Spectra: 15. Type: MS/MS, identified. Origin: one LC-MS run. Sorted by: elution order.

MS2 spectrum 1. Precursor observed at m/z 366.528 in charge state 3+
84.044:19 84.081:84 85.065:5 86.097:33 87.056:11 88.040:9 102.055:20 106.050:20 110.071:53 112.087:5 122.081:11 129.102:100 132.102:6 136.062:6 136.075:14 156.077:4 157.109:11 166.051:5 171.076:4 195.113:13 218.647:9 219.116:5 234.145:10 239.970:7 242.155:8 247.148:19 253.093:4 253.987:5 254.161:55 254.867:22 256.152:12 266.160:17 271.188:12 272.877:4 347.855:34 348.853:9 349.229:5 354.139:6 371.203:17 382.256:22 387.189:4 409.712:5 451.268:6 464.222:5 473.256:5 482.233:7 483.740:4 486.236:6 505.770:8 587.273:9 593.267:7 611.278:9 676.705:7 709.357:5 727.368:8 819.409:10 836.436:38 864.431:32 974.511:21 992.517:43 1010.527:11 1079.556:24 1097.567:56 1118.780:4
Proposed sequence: RPKETDHKS (firm, 99%)
Peak annotations:
84.044 19 immonium E-H2O
84.081 84 immonium K-NH3
85.065 5 unknown
86.097 33 unknown
87.056 11 unknown
88.040 9 y1-H2O
102.055 20 immonium E
106.050 20 y1
110.071 53 immonium H
112.087 5 immonium R-NH3
122.081 11 unknown
129.102 100 unknown
132.102 6 unknown
136.062 6 unknown
136.075 14 unknown
156.077 4 unknown
157.109 11 unknown
166.051 5 unknown
171.076 4 unknown
195.113 13 unknown
218.647 9 unknown
219.116 5 unknown
234.145 10 y2
239.970 7 unknown
242.155 8 unknown
247.148 19 b4-H2O++
253.093 4 unknown
253.987 5 unknown
254.161 55 b2
254.867 22 unknown
256.152 12 b4++
266.160 17 unknown
271.188 12 unknown
272.877 4 unknown
347.855 34 unknown
348.853 9 unknown
349.229 5 unknown
354.139 6 int TDH
371.203 17 y3
382.256 22 b3
387.189 4 unknown
409.712 5 unknown
451.268 6 unknown
464.222 5 unknown
473.256 5 unknown
482.233 7 int TDHK
483.740 4 unknown
486.236 6 y4
505.770 8 unknown
587.273 9 y5
593.267 7 unknown
611.278 9 unknown
676.705 7 unknown
709.357 5 b6-H2O
727.368 8 b6
819.409 10 unknown
836.436 38 a7
864.431 32 b7
974.511 21 b8-H2O
992.517 43 b8
1010.527 11 unknown
1079.556 24 unknown
1097.567 56 precursor
1118.780 4 unknown

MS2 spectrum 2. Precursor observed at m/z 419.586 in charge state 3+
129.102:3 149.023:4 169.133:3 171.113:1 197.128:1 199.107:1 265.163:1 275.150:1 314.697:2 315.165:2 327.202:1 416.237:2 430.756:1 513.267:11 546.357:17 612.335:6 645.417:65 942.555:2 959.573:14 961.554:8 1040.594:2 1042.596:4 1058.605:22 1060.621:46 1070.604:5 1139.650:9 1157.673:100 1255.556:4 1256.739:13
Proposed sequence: VPTKADKRRSV (firm, 99%)
Peak annotations:
129.102 3 unknown
149.023 4 unknown
169.133 3 a2
171.113 1 int PT-CO
197.128 1 b2
199.107 1 int PT
265.163 1 unknown
275.150 1 unknown
314.697 2 y5-NH3++
315.165 2 int KAD
327.202 1 int PTK
416.237 2 unknown
430.756 1 unknown
513.267 11 int PTKAD
546.357 17 unknown
612.335 6 b6
645.417 65 y5
942.555 2 y8-NH3
959.573 14 y8
961.554 8 unknown
1040.594 2 unknown
1042.596 4 unknown
1058.605 22 unknown
1060.621 46 y9
1070.604 5 unknown
1139.650 9 unknown
1157.673 100 y10
1255.556 4 unknown
1256.739 13 precursor

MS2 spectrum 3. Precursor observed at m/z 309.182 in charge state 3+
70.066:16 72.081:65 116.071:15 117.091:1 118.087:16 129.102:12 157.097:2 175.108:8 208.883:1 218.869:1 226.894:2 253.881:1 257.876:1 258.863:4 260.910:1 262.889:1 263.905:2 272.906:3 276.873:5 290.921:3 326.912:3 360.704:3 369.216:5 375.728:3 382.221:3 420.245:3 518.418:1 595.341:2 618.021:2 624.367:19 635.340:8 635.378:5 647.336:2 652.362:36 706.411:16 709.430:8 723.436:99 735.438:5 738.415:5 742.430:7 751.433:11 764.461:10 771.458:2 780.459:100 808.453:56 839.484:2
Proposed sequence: APRRGGGVGV (good, 90%)
Peak annotations:
70.066 16 immonium P
72.081 65 immonium V
116.071 15 unknown
117.091 1 unknown
118.087 16 y1
129.102 12 unknown
157.097 2 y2-H2O
175.108 8 y2
208.883 1 unknown
218.869 1 unknown
226.894 2 unknown
253.881 1 unknown
257.876 1 unknown
258.863 4 unknown
260.910 1 unknown
262.889 1 unknown
263.905 2 unknown
272.906 3 unknown
276.873 5 unknown
290.921 3 unknown
326.912 3 unknown
360.704 3 unknown
369.216 5 unknown
375.728 3 unknown
382.221 3 unknown
420.245 3 unknown
518.418 1 unknown
595.341 2 b6
618.021 2 unknown
624.367 19 a7
635.340 8 b7-NH3
635.378 5 unknown
647.336 2 unknown
652.362 36 b7
706.411 16 unknown
709.430 8 unknown
723.436 99 a8
735.438 5 unknown
738.415 5 unknown
742.430 7 unknown
751.433 11 b8
764.461 10 unknown
771.458 2 unknown
780.459 100 a9
808.453 56 b9
839.484 2 unknown

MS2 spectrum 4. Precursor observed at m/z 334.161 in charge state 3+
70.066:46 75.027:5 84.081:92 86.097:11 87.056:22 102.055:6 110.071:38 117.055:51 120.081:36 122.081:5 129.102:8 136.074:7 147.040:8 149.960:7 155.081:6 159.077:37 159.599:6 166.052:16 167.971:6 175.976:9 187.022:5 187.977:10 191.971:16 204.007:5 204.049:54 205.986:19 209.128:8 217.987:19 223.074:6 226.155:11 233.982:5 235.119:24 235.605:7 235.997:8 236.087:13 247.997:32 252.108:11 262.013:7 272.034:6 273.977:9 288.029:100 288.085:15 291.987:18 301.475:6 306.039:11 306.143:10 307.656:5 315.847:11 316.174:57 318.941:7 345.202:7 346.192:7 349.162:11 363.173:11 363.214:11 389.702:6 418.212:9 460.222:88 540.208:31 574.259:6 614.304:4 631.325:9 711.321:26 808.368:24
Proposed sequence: KPHNPGFGM[+15.9949] (firm, 99%)
Peak annotations:
70.066 46 immonium P
75.027 5 unknown
84.081 92 immonium K-NH3
86.097 11 unknown
87.056 22 immonium N
102.055 6 y1-CH4SO
110.071 38 immonium H
117.055 51 unknown
120.081 36 immonium F
122.081 5 unknown
129.102 8 unknown
136.074 7 unknown
147.040 8 unknown
149.960 7 unknown
155.081 6 unknown
159.077 37 y2-CH4SO
159.599 6 unknown
166.052 16 y1
167.971 6 unknown
175.976 9 unknown
187.022 5 unknown
187.977 10 unknown
191.971 16 unknown
204.007 5 unknown
204.049 54 unknown
205.986 19 unknown
209.128 8 b2-NH3
217.987 19 unknown
223.074 6 y2
226.155 11 b2
233.982 5 unknown
235.119 24 unknown
235.605 7 unknown
235.997 8 unknown
236.087 13 unknown
247.997 32 unknown
252.108 11 unknown
262.013 7 unknown
272.034 6 unknown
273.977 9 unknown
288.029 100 unknown
288.085 15 unknown
291.987 18 unknown
301.475 6 unknown
306.039 11 unknown
306.143 10 y3-CH4SO
307.656 5 b6-NH3++
315.847 11 unknown
316.174 57 b6++
318.941 7 unknown
345.202 7 b3-H2O
346.192 7 b3-NH3
349.162 11 int PHN
363.173 11 unknown
363.214 11 b3
389.702 6 b7++
418.212 9 b8++
460.222 88 b4-NH3
540.208 31 unknown
574.259 6 y6-CH4SO
614.304 4 b6-NH3
631.325 9 b6
711.321 26 y7-CH4SO
808.368 24 y8-CH4SO

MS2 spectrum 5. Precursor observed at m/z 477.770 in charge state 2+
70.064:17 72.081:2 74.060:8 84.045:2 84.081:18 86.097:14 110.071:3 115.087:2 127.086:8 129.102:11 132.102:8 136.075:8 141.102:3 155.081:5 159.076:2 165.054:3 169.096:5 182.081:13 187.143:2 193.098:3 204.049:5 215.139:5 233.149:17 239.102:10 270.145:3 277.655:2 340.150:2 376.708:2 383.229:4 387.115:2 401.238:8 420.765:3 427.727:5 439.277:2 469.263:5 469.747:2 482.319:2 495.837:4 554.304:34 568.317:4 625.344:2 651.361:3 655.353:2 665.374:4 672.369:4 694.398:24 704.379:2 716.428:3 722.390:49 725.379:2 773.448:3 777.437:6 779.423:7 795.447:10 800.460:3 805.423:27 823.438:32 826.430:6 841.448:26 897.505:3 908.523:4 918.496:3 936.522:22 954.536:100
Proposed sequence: GPKRDPATL (good, 90%)
Peak annotations:
70.064 17 immonium P
72.081 2 unknown
74.060 8 immonium T
84.045 2 unknown
84.081 18 immonium K-NH3
86.097 14 immonium L/I
110.071 3 unknown
115.087 2 unknown
127.086 8 a2
129.102 11 unknown
132.102 8 y1
136.075 8 unknown
141.102 3 int PA-CO
155.081 5 b2
159.076 2 unknown
165.054 3 unknown
169.096 5 int PA
182.081 13 unknown
187.143 2 unknown
193.098 3 unknown
204.049 5 unknown
215.139 5 y2-H2O
233.149 17 y2
239.102 10 unknown
270.145 3 int PAT
277.655 2 b5++
340.150 2 unknown
376.708 2 unknown
383.229 4 y4-H2O
387.115 2 unknown
401.238 8 y4
420.765 3 unknown
427.727 5 unknown
439.277 2 b4
469.263 5 precursor-NH3++
469.747 2 unknown
482.319 2 unknown
495.837 4 unknown
554.304 34 b5
568.317 4 unknown
625.344 2 unknown
651.361 3 b6
655.353 2 unknown
665.374 4 int PKRDPA
672.369 4 y6
694.398 24 a7
704.379 2 b7-H2O
716.428 3 unknown
722.390 49 b7
725.379 2 unknown
773.448 3 unknown
777.437 6 unknown
779.423 7 unknown
795.447 10 a8
800.460 3 y7
805.423 27 b8-H2O
823.438 32 b8
826.430 6 unknown
841.448 26 unknown
897.505 3 y8
908.523 4 unknown
918.496 3 unknown
936.522 22 unknown
954.536 100 precursor

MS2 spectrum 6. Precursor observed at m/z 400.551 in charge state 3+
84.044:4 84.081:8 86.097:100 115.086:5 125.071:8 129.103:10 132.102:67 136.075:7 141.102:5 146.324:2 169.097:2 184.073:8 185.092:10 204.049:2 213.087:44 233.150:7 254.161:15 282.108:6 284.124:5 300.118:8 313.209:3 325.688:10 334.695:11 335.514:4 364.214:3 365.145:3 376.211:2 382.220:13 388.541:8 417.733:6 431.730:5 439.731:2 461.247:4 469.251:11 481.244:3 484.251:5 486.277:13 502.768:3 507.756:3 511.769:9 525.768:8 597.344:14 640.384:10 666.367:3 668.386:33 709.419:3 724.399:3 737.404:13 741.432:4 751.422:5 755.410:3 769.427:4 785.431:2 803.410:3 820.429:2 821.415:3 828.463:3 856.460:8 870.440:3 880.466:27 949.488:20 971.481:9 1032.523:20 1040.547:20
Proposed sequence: RPQSKAPDSTL (firm, 99%)
Peak annotations:
84.044 4 immonium Q-NH3
84.081 8 immonium K-NH3
86.097 100 immonium L/I
115.086 5 unknown
125.071 8 unknown
129.103 10 unknown
132.102 67 y1
136.075 7 unknown
141.102 5 int AP-CO
146.324 2 unknown
169.097 2 int AP
184.073 8 unknown
185.092 10 int PD-CO
204.049 2 unknown
213.087 44 int PD
233.150 7 y2
254.161 15 b2
282.108 6 int PDS-H2O
284.124 5 int APD
300.118 8 int PDS
313.209 3 unknown
325.688 10 b6-H2O++
334.695 11 b6++
335.514 4 unknown
364.214 3 b3-H2O
365.145 3 unknown
376.211 2 unknown
382.220 13 b3
388.541 8 unknown
417.733 6 unknown
431.730 5 b8-H2O++
439.731 2 unknown
461.247 4 unknown
469.251 11 b4
481.244 3 unknown
484.251 5 b9++
486.277 13 unknown
502.768 3 unknown
507.756 3 unknown
511.769 9 unknown
525.768 8 b10-H2O++
597.344 14 b5
640.384 10 a6
666.367 3 unknown
668.386 33 b6
709.419 3 unknown
724.399 3 unknown
737.404 13 unknown
741.432 4 unknown
751.422 5 unknown
755.410 3 unknown
769.427 4 unknown
785.431 2 unknown
803.410 3 unknown
820.429 2 unknown
821.415 3 unknown
828.463 3 unknown
856.460 8 unknown
870.440 3 unknown
880.466 27 b8
949.488 20 b9-H2O
971.481 9 unknown
1032.523 20 unknown
1040.547 20 unknown

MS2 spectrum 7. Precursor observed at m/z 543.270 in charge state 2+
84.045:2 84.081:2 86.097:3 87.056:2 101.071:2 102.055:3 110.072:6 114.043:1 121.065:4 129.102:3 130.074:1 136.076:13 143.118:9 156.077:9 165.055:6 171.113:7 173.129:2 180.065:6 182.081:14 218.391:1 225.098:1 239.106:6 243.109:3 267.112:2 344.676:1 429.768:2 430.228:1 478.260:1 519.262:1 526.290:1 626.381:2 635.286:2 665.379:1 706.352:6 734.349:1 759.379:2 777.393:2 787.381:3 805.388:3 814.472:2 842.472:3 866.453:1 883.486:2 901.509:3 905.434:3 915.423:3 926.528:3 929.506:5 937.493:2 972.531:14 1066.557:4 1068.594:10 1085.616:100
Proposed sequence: VASQKGM[+15.9949]SVY (good, 90%)
Peak annotations:
84.045 2 immonium Q-NH3
84.081 2 immonium K-NH3
86.097 3 unknown
87.056 2 unknown
101.071 2 immonium Q
102.055 3 unknown
110.072 6 unknown
114.043 1 unknown
121.065 4 unknown
129.102 3 unknown
130.074 1 unknown
136.076 13 immonium Y
143.118 9 a2
156.077 9 unknown
165.055 6 unknown
171.113 7 b2
173.129 2 unknown
180.065 6 unknown
182.081 14 y1
218.391 1 unknown
225.098 1 unknown
239.106 6 unknown
243.109 3 unknown
267.112 2 unknown
344.676 1 unknown
429.768 2 unknown
430.228 1 unknown
478.260 1 unknown
519.262 1 unknown
526.290 1 unknown
626.381 2 unknown
635.286 2 unknown
665.379 1 unknown
706.352 6 unknown
734.349 1 unknown
759.379 2 unknown
777.393 2 a8
787.381 3 b8-H2O
805.388 3 b8
814.472 2 unknown
842.472 3 unknown
866.453 1 unknown
883.486 2 unknown
901.509 3 unknown
905.434 3 unknown
915.423 3 y8
926.528 3 unknown
929.506 5 unknown
937.493 2 unknown
972.531 14 unknown
1066.557 4 unknown
1068.594 10 unknown
1085.616 100 unknown

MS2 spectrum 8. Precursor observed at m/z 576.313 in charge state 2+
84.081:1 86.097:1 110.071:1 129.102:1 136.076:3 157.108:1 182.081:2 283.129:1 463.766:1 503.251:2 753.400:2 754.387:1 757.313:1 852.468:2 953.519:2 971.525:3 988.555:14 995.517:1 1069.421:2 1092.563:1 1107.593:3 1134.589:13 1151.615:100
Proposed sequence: RQISREVTY (good, 90%)
Peak annotations:
84.081 1 unknown
86.097 1 immonium L/I
110.071 1 unknown
129.102 1 unknown
136.076 3 immonium Y
157.108 1 unknown
182.081 2 y1
283.129 1 y2
463.766 1 unknown
503.251 2 unknown
753.400 2 b6-NH3
754.387 1 y6
757.313 1 unknown
852.468 2 b7-NH3
953.519 2 b8-NH3
971.525 3 unknown
988.555 14 unknown
995.517 1 y8
1069.421 2 unknown
1092.563 1 unknown
1107.593 3 unknown
1134.589 13 unknown
1151.615 100 precursor

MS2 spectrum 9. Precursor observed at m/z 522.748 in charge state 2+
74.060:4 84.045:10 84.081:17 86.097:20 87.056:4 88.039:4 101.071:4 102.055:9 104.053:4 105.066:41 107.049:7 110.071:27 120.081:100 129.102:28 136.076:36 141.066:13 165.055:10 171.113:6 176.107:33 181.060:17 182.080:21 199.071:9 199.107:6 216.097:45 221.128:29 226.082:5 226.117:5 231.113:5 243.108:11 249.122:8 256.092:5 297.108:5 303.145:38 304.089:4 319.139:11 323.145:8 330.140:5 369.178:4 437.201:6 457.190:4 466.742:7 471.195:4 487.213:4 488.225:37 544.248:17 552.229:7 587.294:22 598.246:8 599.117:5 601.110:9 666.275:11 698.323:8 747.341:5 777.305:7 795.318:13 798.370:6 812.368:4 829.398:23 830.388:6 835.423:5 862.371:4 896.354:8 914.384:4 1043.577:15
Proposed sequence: SQNQVGQHF (firm, 99%)
Peak annotations:
74.060 4 unknown
84.045 10 immonium Q-NH3
84.081 17 unknown
86.097 20 unknown
87.056 4 immonium N
88.039 4 unknown
101.071 4 immonium Q
102.055 9 unknown
104.053 4 unknown
105.066 41 unknown
107.049 7 unknown
110.071 27 immonium H
120.081 100 immonium F
129.102 28 unknown
136.076 36 unknown
141.066 13 unknown
165.055 10 unknown
171.113 6 unknown
176.107 33 unknown
181.060 17 unknown
182.080 21 unknown
199.071 9 b2-NH3
199.107 6 unknown
216.097 45 b2
221.128 29 unknown
226.082 5 unknown
226.117 5 unknown
231.113 5 unknown
243.108 11 unknown
249.122 8 unknown
256.092 5 unknown
297.108 5 unknown
303.145 38 y2
304.089 4 unknown
319.139 11 unknown
323.145 8 int GQH
330.140 5 b3
369.178 4 unknown
437.201 6 unknown
457.190 4 unknown
466.742 7 unknown
471.195 4 y4-NH3
487.213 4 unknown
488.225 37 y4
544.248 17 unknown
552.229 7 unknown
587.294 22 y5
598.246 8 unknown
599.117 5 unknown
601.110 9 unknown
666.275 11 unknown
698.323 8 y6-NH3
747.341 5 unknown
777.305 7 unknown
795.318 13 unknown
798.370 6 unknown
812.368 4 y7-NH3
829.398 23 y7
830.388 6 unknown
835.423 5 unknown
862.371 4 b8-NH3
896.354 8 unknown
914.384 4 unknown
1043.577 15 unknown

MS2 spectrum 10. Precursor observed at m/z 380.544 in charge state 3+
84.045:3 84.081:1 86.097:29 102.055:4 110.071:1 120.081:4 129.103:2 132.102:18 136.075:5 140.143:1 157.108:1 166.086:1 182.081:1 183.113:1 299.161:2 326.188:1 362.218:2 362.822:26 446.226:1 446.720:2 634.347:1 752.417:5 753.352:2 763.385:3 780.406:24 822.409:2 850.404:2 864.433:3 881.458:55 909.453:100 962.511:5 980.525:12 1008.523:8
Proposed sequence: RPRPSGEEVL (good, 90%)
Peak annotations:
84.045 3 immonium E-H2O
84.081 1 unknown
86.097 29 immonium L/I
102.055 4 immonium E
110.071 1 unknown
120.081 4 unknown
129.103 2 unknown
132.102 18 y1
136.075 5 unknown
140.143 1 unknown
157.108 1 unknown
166.086 1 unknown
182.081 1 unknown
183.113 1 unknown
299.161 2 unknown
326.188 1 b6++
362.218 2 unknown
362.822 26 unknown
446.226 1 b8-H2O++
446.720 2 b8-NH3++
634.347 1 b6-NH3
752.417 5 a7
753.352 2 unknown
763.385 3 b7-NH3
780.406 24 b7
822.409 2 unknown
850.404 2 unknown
864.433 3 unknown
881.458 55 a8
909.453 100 b8
962.511 5 unknown
980.525 12 a9
1008.523 8 b9

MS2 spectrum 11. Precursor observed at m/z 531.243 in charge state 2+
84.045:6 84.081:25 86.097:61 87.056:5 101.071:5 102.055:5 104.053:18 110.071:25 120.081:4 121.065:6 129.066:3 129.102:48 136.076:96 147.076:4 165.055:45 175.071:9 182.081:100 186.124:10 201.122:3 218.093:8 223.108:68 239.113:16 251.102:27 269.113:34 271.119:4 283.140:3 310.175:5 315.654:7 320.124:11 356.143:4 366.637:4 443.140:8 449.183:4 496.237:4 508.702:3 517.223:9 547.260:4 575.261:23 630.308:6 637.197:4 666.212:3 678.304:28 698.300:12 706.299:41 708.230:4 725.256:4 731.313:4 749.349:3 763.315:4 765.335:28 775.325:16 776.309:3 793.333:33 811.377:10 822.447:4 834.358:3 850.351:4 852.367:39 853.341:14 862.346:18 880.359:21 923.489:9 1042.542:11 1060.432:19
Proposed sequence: SYISDGKEY (good, 90%)
Peak annotations:
84.045 6 immonium E-H2O
84.081 25 immonium K-NH3
86.097 61 immonium L/I
87.056 5 unknown
101.071 5 unknown
102.055 5 immonium E
104.053 18 unknown
110.071 25 unknown
120.081 4 unknown
121.065 6 unknown
129.066 3 unknown
129.102 48 unknown
136.076 96 immonium Y
147.076 4 unknown
165.055 45 unknown
175.071 9 unknown
182.081 100 y1
186.124 10 unknown
201.122 3 unknown
218.093 8 unknown
223.108 68 a2
239.113 16 unknown
251.102 27 b2
269.113 34 unknown
271.119 4 unknown
283.140 3 unknown
310.175 5 unknown
315.654 7 unknown
320.124 11 unknown
356.143 4 unknown
366.637 4 unknown
443.140 8 unknown
449.183 4 unknown
496.237 4 y4
508.702 3 unknown
517.223 9 unknown
547.260 4 unknown
575.261 23 unknown
630.308 6 unknown
637.197 4 unknown
666.212 3 unknown
678.304 28 unknown
698.300 12 y6
706.299 41 unknown
708.230 4 unknown
725.256 4 unknown
731.313 4 unknown
749.349 3 unknown
763.315 4 unknown
765.335 28 unknown
775.325 16 unknown
776.309 3 unknown
793.333 33 unknown
811.377 10 y7
822.447 4 unknown
834.358 3 unknown
850.351 4 unknown
852.367 39 unknown
853.341 14 unknown
862.346 18 unknown
880.359 21 unknown
923.489 9 unknown
1042.542 11 unknown
1060.432 19 unknown

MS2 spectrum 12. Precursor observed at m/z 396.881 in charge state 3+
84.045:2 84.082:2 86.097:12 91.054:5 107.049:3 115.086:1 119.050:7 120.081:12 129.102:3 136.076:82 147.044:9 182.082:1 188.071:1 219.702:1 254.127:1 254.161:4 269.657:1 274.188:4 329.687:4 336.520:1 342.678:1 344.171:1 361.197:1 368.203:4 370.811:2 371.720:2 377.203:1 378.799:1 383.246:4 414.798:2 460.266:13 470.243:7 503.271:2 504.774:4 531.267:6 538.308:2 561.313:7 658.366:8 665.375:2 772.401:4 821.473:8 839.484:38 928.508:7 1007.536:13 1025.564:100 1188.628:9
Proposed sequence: YPRNPTVRW (firm, 99%)
Peak annotations:
84.045 2 unknown
84.082 2 unknown
86.097 12 unknown
91.054 5 unknown
107.049 3 unknown
115.086 1 unknown
119.050 7 unknown
120.081 12 unknown
129.102 3 unknown
136.076 82 immonium Y
147.044 9 unknown
182.082 1 unknown
188.071 1 unknown
219.702 1 unknown
254.127 1 unknown
254.161 4 int PR
269.657 1 unknown
274.188 4 unknown
329.687 4 y5++
336.520 1 unknown
342.678 1 unknown
344.171 1 y2-NH3
361.197 1 y2
368.203 4 int PRN
370.811 2 unknown
371.720 2 unknown
377.203 1 unknown
378.799 1 unknown
383.246 4 unknown
414.798 2 unknown
460.266 13 y3
470.243 7 unknown
503.271 2 a4
504.774 4 y8-NH3++
531.267 6 b4
538.308 2 unknown
561.313 7 y4
658.366 8 y5
665.375 2 int PRNPTV
772.401 4 y6
821.473 8 unknown
839.484 38 unknown
928.508 7 y7
1007.536 13 unknown
1025.564 100 y8
1188.628 9 precursor

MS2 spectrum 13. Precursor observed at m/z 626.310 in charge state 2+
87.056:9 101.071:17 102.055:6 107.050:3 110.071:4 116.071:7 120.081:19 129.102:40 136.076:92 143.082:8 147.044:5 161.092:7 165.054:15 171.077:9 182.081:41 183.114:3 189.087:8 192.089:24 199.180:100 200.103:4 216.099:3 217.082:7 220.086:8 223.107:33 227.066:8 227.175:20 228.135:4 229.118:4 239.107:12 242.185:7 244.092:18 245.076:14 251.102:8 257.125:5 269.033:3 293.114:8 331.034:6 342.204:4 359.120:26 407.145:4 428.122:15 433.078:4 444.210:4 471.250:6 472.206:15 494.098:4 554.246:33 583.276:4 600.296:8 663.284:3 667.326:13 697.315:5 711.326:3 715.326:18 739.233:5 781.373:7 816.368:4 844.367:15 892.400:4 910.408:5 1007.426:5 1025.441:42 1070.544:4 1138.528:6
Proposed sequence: LLDENLKDEY (firm, 99%)
Peak annotations:
87.056 9 immonium N
101.071 17 unknown
102.055 6 immonium E
107.050 3 unknown
110.071 4 unknown
116.071 7 unknown
120.081 19 unknown
129.102 40 unknown
136.076 92 immonium Y
143.082 8 unknown
147.044 5 unknown
161.092 7 unknown
165.054 15 unknown
171.077 9 unknown
182.081 41 y1
183.114 3 unknown
189.087 8 unknown
192.089 24 unknown
199.180 100 a2
200.103 4 unknown
216.099 3 int EN-CO
217.082 7 int DE-CO
220.086 8 unknown
223.107 33 unknown
227.066 8 int DE-H2O
227.175 20 b2
228.135 4 int NL
229.118 4 int LD
239.107 12 unknown
242.185 7 int LK
244.092 18 int EN
245.076 14 int DE
251.102 8 unknown
257.125 5 unknown
269.033 3 unknown
293.114 8 y2-H2O
331.034 6 unknown
342.204 4 b3
359.120 26 int DEN
407.145 4 unknown
428.122 15 unknown
433.078 4 unknown
444.210 4 unknown
471.250 6 b4
472.206 15 int LDEN
494.098 4 unknown
554.246 33 y4
583.276 4 unknown
600.296 8 unknown
663.284 3 unknown
667.326 13 y5
697.315 5 unknown
711.326 3 unknown
715.326 18 unknown
739.233 5 unknown
781.373 7 y6
816.368 4 unknown
844.367 15 unknown
892.400 4 y7-H2O
910.408 5 y7
1007.426 5 y8-H2O
1025.441 42 y8
1070.544 4 b9
1138.528 6 y9

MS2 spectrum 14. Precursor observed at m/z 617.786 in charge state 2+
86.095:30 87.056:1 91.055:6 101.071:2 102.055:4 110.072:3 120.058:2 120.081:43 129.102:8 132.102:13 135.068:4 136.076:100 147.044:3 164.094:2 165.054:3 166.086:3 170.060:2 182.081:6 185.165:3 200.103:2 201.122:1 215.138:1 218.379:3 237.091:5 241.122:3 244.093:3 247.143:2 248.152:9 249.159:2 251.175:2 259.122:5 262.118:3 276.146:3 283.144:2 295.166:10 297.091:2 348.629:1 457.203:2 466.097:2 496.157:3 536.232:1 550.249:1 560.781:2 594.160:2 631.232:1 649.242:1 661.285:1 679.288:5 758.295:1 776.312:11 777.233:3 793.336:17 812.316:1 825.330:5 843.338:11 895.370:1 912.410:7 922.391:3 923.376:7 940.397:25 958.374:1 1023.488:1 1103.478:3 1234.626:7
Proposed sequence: KYEEENFYL (firm, 99%)
Peak annotations:
86.095 30 immonium L/I
87.056 1 immonium N
91.055 6 unknown
101.071 2 unknown
102.055 4 immonium E
110.072 3 unknown
120.058 2 unknown
120.081 43 immonium F
129.102 8 unknown
132.102 13 y1
135.068 4 unknown
136.076 100 immonium Y
147.044 3 unknown
164.094 2 unknown
165.054 3 unknown
166.086 3 unknown
170.060 2 unknown
182.081 6 unknown
185.165 3 unknown
200.103 2 unknown
201.122 1 unknown
215.138 1 unknown
218.379 3 unknown
237.091 5 unknown
241.122 3 unknown
244.093 3 int EN
247.143 2 unknown
248.152 9 unknown
249.159 2 unknown
251.175 2 unknown
259.122 5 unknown
262.118 3 int NF
276.146 3 unknown
283.144 2 unknown
295.166 10 y2
297.091 2 unknown
348.629 1 unknown
457.203 2 unknown
466.097 2 unknown
496.157 3 unknown
536.232 1 unknown
550.249 1 b4
560.781 2 unknown
594.160 2 unknown
631.232 1 unknown
649.242 1 unknown
661.285 1 b5-H2O
679.288 5 b5
758.295 1 unknown
776.312 11 b6-NH3
777.233 3 unknown
793.336 17 b6
812.316 1 unknown
825.330 5 unknown
843.338 11 unknown
895.370 1 unknown
912.410 7 a7
922.391 3 b7-H2O
923.376 7 b7-NH3
940.397 25 b7
958.374 1 unknown
1023.488 1 unknown
1103.478 3 b8
1234.626 7 unknown

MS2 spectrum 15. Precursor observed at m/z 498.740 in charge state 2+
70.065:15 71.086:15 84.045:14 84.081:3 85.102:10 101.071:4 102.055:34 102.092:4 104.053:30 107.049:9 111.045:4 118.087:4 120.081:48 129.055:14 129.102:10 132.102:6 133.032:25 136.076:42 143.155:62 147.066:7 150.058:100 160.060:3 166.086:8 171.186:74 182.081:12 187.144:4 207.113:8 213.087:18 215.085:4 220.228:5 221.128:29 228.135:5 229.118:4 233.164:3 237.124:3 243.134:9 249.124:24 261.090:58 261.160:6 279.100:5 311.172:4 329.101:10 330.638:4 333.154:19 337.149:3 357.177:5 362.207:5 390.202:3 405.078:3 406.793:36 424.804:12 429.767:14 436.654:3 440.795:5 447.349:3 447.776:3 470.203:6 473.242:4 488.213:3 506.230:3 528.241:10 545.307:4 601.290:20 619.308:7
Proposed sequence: TFLEAGVEM (firm, 99%)
Peak annotations:
70.065 15 unknown
71.086 15 unknown
84.045 14 immonium E-H2O
84.081 3 unknown
85.102 10 unknown
101.071 4 unknown
102.055 34 immonium E
102.092 4 unknown
104.053 30 immonium M
107.049 9 unknown
111.045 4 unknown
118.087 4 unknown
120.081 48 immonium F
129.055 14 unknown
129.102 10 unknown
132.102 6 unknown
133.032 25 unknown
136.076 42 unknown
143.155 62 unknown
147.066 7 unknown
150.058 100 y1
160.060 3 unknown
166.086 8 unknown
171.186 74 unknown
182.081 12 unknown
187.144 4 unknown
207.113 8 unknown
213.087 18 unknown
215.085 4 unknown
220.228 5 unknown
221.128 29 a2
228.135 5 int AGV
229.118 4 unknown
233.164 3 unknown
237.124 3 unknown
243.134 9 unknown
249.124 24 b2
261.090 58 y2-H2O
261.160 6 unknown
279.100 5 y2
311.172 4 unknown
329.101 10 unknown
330.638 4 unknown
333.154 19 unknown
337.149 3 unknown
357.177 5 int EAGV
362.207 5 b3
390.202 3 int FLE
405.078 3 unknown
406.793 36 unknown
424.804 12 unknown
429.767 14 unknown
436.654 3 unknown
440.795 5 unknown
447.349 3 unknown
447.776 3 unknown
470.203 6 unknown
473.242 4 b4-H2O
488.213 3 y5-H2O
506.230 3 y5
528.241 10 unknown
545.307 4 unknown
601.290 20 unknown
619.308 7 b6

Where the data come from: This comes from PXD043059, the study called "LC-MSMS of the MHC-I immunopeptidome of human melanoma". Sample organism: Homo sapiens. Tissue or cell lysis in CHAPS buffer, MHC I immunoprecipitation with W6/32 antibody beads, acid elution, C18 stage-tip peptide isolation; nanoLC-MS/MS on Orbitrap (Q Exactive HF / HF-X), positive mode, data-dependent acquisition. Sample conditions: extract: MHC class I immunoprecipitated peptides. The peptides went into the measurement without being digested by a protease.